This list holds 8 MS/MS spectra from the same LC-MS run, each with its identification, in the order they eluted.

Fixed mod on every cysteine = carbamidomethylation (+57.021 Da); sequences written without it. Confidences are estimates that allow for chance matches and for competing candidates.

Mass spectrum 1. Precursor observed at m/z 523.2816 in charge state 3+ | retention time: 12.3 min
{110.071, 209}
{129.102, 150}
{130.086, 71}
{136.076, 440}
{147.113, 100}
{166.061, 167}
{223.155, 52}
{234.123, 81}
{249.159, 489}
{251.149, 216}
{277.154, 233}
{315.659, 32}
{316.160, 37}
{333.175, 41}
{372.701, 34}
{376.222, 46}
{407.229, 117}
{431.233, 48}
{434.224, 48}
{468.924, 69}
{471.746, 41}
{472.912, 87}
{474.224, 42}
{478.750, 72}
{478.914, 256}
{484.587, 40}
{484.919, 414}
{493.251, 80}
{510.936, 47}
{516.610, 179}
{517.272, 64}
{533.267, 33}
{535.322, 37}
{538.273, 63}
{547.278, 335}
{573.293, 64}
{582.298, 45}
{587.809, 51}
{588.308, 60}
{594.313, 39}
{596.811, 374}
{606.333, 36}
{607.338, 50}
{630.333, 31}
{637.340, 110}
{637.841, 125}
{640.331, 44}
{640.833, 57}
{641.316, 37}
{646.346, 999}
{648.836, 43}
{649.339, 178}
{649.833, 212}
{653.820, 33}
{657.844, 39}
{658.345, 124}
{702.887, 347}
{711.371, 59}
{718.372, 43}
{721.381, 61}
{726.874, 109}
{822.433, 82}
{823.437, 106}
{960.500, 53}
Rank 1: YLVVHQRTHTGEK
Assignment confidence: 99%
Mods: none
Molecular formula: C69H110N22O20
Peak annotations: 646.346 y11 2+, 249.159 a2, 136.076 Y immonium, 596.811 y10 2+, 702.887 y12 2+, 547.278 y9 2+, 277.154 b2, 110.071 H immonium, 129.102 y1-H2O, 637.841 b11-H2O 2+, 637.340 y11-H2O 2+, 147.113 y1, 478.750 y8 2+, 130.086 y1-NH3, 468.924 y12 3+, 538.273 y9-H2O 2+, 588.308 y10-H2O 2+ isotope, 711.371 b12 2+, 587.809 y10-H2O 2+, 431.233 y11 3+, 434.224 y4, 376.222 b3, 333.175 y3

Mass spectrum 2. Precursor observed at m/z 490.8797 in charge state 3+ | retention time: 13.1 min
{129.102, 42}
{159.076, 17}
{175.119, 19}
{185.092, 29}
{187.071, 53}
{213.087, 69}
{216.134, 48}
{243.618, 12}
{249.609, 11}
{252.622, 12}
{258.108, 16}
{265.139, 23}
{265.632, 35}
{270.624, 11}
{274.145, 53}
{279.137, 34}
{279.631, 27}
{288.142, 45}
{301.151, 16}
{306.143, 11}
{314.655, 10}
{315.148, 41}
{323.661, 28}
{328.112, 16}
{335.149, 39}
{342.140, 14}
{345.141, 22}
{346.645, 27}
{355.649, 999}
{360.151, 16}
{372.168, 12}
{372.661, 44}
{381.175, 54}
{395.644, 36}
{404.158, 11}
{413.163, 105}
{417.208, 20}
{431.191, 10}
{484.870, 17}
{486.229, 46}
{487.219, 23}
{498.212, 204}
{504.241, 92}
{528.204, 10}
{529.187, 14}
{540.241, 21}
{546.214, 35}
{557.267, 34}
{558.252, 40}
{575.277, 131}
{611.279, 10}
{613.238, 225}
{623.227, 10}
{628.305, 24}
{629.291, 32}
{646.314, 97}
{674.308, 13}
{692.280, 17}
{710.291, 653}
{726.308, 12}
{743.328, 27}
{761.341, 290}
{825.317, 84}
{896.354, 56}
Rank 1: SKSNSAADPDYCR
Assignment confidence: 99%
Mods: only the fixed ones
Molecular formula: C58H91N19O24S
Peak annotations: 355.649 y5 2+, 710.291 y5, 761.341 b8, 613.238 y4, 498.212 y3, 575.277 b6, 413.163 y6 2+, 646.314 b7, 504.241 b5, 825.317 y6, 213.087 internal DP, 896.354 y7, 381.175 b8 2+, 187.071 internal AD, 216.134 b2, 486.229 b5-H2O, 288.142 b6 2+, 372.661 b8-NH3 2+, 315.148 b7-NH3 2+, 558.252 b6-NH3, 335.149 y2, 279.137 b6-H2O 2+, 557.267 b6-H2O, 629.291 b7-NH3, 185.092 internal DP-CO, 323.661 b7 2+, 279.631 b6-NH3 2+, 743.328 b8-H2O, 346.645 y5-H2O 2+, 628.305 b7-H2O, 345.141 internal SAAD, 417.208 b4, 175.119 y1, 692.280 y5-H2O, 159.076 internal SA, 258.108 internal AAD, 328.112 internal DPD, 360.151 internal SNSA, 372.168 b8-H2O 2+, 252.622 b5 2+, 243.618 b5-H2O 2+, 249.609 y3 2+, 404.158 y6-H2O 2+, 314.655 b7-H2O 2+

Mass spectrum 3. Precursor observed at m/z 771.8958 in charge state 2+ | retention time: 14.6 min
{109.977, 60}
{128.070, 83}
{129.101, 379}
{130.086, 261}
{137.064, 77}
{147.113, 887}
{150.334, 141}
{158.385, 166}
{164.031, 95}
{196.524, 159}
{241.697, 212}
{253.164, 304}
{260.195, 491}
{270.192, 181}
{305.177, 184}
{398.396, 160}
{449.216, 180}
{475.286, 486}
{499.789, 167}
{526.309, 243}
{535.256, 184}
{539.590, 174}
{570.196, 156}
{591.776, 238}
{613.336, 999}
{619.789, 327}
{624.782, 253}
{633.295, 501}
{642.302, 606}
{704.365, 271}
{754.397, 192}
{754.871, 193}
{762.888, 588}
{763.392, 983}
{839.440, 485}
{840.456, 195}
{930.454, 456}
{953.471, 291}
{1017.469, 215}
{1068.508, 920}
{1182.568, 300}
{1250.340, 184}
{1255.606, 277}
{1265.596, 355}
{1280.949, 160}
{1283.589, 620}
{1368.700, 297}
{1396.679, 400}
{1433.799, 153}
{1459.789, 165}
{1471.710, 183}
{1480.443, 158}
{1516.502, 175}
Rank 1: IRQQSPENDNTIK
Assignment confidence: 99%
Mods: none
Molecular formula: C63H107N21O24
Peak annotations: 613.336 b5, 763.392 parent-NH3 2+, 1068.508 b9, 147.113 y1, 1283.589 b11, 642.302 b11 2+, 762.888 parent-H2O 2+, 633.295 b11-H2O 2+, 260.195 y2, 475.286 y4, 839.440 b7, 930.454 y8, 1396.679 b12, 129.101 y1-H2O, 1265.596 b11-H2O, 253.164 b2-NH3, 1182.568 b10, 953.471 b8, 1255.606 y11-H2O, 704.365 y6, 130.086 y1-NH3, 526.309 b4, 591.776 b10 2+, 1017.469 y9, 270.192 b2

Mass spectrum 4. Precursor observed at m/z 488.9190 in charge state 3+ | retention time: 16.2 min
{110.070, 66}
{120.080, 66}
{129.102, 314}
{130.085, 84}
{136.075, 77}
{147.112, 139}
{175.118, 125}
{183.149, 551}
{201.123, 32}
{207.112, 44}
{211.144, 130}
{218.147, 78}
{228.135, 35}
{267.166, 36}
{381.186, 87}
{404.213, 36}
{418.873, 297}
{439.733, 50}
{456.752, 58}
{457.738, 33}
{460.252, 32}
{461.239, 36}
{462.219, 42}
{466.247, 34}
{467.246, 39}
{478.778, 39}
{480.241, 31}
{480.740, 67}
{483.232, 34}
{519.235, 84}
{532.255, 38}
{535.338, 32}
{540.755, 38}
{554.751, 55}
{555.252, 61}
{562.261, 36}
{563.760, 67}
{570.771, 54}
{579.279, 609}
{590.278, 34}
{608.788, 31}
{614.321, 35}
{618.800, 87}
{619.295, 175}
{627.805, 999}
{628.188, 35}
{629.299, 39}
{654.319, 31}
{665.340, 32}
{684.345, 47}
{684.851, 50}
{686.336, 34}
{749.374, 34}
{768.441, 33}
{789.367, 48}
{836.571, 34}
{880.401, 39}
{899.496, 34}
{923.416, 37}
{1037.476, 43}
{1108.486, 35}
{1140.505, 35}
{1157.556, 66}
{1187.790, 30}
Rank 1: PLPPGRQEEENAK
Assignment confidence: 99%
Mods: none
Molecular formula: C62H101N19O22
Peak annotations: 627.805 y11 2+, 579.279 y10 2+, 183.149 a2, 129.102 y1-H2O, 418.873 y11 3+, 619.295 y11-NH3 2+, 147.112 y1, 211.144 b2, 618.800 y11-H2O 2+, 130.085 y1-NH3, 218.147 y2, 1157.556 y10, 570.771 y10-NH3 2+, 684.851 y12 2+ isotope, 684.345 y12 2+, 461.239 y4, 590.278 y5, 201.123 y2-NH3

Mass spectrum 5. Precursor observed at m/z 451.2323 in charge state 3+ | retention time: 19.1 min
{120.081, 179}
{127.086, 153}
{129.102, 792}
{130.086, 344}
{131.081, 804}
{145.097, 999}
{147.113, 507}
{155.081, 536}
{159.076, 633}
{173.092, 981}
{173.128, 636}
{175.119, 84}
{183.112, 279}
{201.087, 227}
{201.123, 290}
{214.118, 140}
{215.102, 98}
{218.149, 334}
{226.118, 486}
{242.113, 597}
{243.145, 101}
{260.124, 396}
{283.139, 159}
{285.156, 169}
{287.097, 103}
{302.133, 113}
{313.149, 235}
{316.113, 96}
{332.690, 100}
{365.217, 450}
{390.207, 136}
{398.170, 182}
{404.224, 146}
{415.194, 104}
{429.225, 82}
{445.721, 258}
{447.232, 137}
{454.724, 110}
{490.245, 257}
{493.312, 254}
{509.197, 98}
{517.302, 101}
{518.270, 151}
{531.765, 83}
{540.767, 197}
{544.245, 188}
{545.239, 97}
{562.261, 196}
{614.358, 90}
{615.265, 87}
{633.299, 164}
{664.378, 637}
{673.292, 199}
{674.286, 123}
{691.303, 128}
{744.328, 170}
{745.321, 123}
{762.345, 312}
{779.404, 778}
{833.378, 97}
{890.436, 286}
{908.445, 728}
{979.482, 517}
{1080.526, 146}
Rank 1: ISATAEDGNKFAK
Assignment confidence: 99%
Mods: none
Molecular formula: C58H94N16O21
Peak annotations: 145.097 internal AT-CO, 173.092 internal AT, 131.081 internal SA-CO, 129.102 y1-H2O, 779.404 y7, 908.445 y8, 664.378 y6, 173.128 a2, 159.076 internal SA, 242.113 internal SAT-H2O, 155.081 internal AT-H2O, 979.482 y9, 147.113 y1, 365.217 y3, 260.124 internal SAT, 130.086 y1-NH3, 218.149 y2, 201.123 b2, 890.436 y8-H2O, 183.112 y3 2+, 445.721 y8-H2O 2+, 490.245 y9 2+, 493.312 y4, 201.087 internal AE, 540.767 y10 2+, 120.081 F immonium, 1080.526 y10, 447.232 internal GNKF, 390.207 y7 2+, 302.133 internal TAE, 454.724 y8 2+, 415.194 internal DGNK, 287.097 internal DGN, 243.145 internal NK, 332.690 y6 2+, 316.113 internal AED, 531.765 y10-H2O 2+

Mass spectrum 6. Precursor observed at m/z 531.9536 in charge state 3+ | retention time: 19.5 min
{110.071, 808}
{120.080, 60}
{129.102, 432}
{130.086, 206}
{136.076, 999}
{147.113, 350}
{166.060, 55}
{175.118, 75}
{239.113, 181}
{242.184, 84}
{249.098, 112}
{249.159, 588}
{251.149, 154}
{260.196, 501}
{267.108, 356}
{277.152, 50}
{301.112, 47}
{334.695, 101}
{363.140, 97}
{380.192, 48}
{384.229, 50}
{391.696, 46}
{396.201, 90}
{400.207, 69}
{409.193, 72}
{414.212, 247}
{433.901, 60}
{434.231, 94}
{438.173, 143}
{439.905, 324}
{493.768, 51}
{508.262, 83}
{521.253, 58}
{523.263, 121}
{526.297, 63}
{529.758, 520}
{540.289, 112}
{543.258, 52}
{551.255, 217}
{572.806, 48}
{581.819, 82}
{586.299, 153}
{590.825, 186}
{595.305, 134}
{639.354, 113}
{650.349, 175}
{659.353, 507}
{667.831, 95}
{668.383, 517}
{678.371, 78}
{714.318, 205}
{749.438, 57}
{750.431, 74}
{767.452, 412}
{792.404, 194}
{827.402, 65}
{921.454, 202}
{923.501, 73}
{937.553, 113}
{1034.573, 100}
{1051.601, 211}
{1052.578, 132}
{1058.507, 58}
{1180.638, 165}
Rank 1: YLHENGIVHRDLK
Assignment confidence: 99%
Mods: none
Molecular formula: C71H112N22O20
Peak annotations: 136.076 Y immonium, 110.071 H immonium, 249.159 a2, 668.383 y5, 659.353 y11 2+, 260.196 y2, 129.102 y1-H2O, 767.452 y6, 267.108 internal HE, 147.113 y1, 439.905 y11 3+, 414.212 b3, 1051.601 y9, 130.086 y1-NH3, 714.318 b6, 590.825 y10 2+, 239.113 internal HE-CO, 650.349 y11-H2O 2+, 1180.638 y10, 251.149 internal LH, 438.173 internal HENG, 523.263 b9-H2O 2+, 937.553 y8, 249.098 internal HE-H2O, 334.695 y5 2+, 1034.573 y9-NH3, 667.831 b11 2+, 396.201 b3-H2O, 242.184 y2-H2O, 508.262 internal VHRD, 581.819 y10-H2O 2+, 750.431 y6-NH3, 409.193 internal HRD, 827.402 b7, 526.297 y9 2+, 749.438 y6-H2O, 543.258 b4, 384.229 y6 2+, 277.152 b2, 380.192 internal LHE, 301.112 internal ENG

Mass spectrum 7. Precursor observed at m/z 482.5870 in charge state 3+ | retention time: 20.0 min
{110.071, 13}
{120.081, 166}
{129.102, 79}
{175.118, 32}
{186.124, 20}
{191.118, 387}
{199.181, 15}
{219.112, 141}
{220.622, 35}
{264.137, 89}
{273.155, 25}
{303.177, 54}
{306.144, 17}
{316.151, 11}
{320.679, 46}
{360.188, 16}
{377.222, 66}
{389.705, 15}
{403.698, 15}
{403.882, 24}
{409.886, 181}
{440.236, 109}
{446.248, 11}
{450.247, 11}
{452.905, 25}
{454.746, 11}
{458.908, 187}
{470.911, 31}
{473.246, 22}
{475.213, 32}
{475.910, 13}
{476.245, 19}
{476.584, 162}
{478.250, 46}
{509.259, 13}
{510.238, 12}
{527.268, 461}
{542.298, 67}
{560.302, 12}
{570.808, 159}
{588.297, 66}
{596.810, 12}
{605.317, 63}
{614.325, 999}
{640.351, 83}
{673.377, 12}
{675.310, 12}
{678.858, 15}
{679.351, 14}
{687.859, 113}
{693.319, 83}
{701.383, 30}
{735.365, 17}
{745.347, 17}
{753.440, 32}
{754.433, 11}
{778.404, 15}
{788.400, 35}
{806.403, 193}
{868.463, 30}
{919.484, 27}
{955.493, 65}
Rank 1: AFSGKSDLISHQR
Assignment confidence: 99%
Mods: none
Molecular formula: C62H100N20O20
Peak annotations: 614.325 y11 2+, 527.268 y4, 191.118 a2, 806.403 b8, 458.908 y12 3+, 409.886 y11 3+, 120.081 F immonium, 476.584 parent-H2O 3+, 570.808 y10 2+, 219.112 b2, 687.859 y12 2+, 440.236 y3, 264.137 y4 2+, 693.319 b7, 640.351 y5, 542.298 y9 2+, 377.222 y6 2+, 955.493 y8, 605.317 y11-H2O 2+, 303.177 y2, 478.250 y8 2+, 320.679 y5 2+, 220.622 y3 2+, 788.400 b8-H2O, 175.118 y1, 753.440 y6, 868.463 y7, 919.484 b9, 273.155 internal SGK, 473.246 b5-H2O, 186.124 internal GK, 306.144 b3, 360.188 internal SGKS, 678.858 y12-H2O 2+, 778.404 a8, 679.351 y12-NH3 2+, 509.259 y4-H2O, 110.071 H immonium, 675.310 b7-H2O, 510.238 y4-NH3, 316.151 internal SDL

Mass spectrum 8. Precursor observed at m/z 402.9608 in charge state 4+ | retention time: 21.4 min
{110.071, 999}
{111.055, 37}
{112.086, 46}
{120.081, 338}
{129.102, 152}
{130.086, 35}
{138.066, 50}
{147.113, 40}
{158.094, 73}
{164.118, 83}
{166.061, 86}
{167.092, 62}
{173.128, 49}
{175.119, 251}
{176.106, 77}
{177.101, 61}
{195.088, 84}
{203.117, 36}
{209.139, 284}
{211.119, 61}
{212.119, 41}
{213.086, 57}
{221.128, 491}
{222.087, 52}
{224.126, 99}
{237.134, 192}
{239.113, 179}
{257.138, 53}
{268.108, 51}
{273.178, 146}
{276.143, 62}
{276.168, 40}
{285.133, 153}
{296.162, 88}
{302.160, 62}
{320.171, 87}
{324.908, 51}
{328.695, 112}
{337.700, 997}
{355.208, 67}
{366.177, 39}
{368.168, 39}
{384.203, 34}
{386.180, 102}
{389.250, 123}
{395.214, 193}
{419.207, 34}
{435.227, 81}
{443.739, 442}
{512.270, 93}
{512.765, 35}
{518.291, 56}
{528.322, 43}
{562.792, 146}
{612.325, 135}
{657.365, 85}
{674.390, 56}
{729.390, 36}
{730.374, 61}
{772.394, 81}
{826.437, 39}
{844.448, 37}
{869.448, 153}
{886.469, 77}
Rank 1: TFHVTHPDERLTR
Assignment confidence: 98%
Mods: none
Molecular formula: C70H109N23O21
Peak annotations: 110.071 H immonium, 337.700 y5 2+, 221.128 a2, 443.739 y7 2+, 120.081 F immonium, 209.139 internal HV-CO, 175.119 y1, 395.214 y6 2+, 237.134 internal HV, 239.113 internal TH, 285.133 internal FH, 869.448 y7-NH3, 273.178 y4 2+, 562.792 y9 2+, 612.325 y10 2+, 389.250 y3, 328.695 y5-H2O 2+, 386.180 b3, 512.270 y8 2+, 296.162 y7 3+, 657.365 y5-NH3, 772.394 y6-NH3, 435.227 y7-NH3 2+, 886.469 y7, 158.094 y1-NH3, 211.119 internal TH-CO, 213.086 internal PD, 674.390 y5, 257.138 internal FH-CO, 112.086 R-NH3 immonium, 528.322 y4-NH3, 276.168 y2, 368.168 b3-H2O, 384.203 internal FHV

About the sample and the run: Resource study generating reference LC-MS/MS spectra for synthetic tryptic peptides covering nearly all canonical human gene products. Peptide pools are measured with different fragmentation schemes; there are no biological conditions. Fragmentation type: HCD. Origin: chemical peptide synthesis.